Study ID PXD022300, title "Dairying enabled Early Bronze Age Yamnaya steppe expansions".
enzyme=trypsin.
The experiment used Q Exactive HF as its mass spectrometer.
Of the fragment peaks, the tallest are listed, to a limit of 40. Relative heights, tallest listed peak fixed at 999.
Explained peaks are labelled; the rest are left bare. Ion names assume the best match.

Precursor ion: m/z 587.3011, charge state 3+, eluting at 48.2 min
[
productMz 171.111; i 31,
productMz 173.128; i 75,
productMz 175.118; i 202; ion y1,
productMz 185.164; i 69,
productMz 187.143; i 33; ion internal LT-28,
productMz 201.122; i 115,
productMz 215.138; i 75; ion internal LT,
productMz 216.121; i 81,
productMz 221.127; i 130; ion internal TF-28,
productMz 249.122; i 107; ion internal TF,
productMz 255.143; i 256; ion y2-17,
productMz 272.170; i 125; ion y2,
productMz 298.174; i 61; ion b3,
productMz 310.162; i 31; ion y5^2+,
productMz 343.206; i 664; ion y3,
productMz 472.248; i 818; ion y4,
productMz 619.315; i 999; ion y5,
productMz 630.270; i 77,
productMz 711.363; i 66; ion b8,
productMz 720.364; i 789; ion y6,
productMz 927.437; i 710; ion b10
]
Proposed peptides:
1. VPTPTGSATDLTFEAPR | very strong, 99%
Modified residues: none; Elemental formula: C77H122N20O27; Theoretical neutral mass: 1758.8788 Da; Precursor error: +1.5 ppm; Bonds covered: 9 of 16; Order not shown by the fragments: V1-T3, P4-A8, T9-D10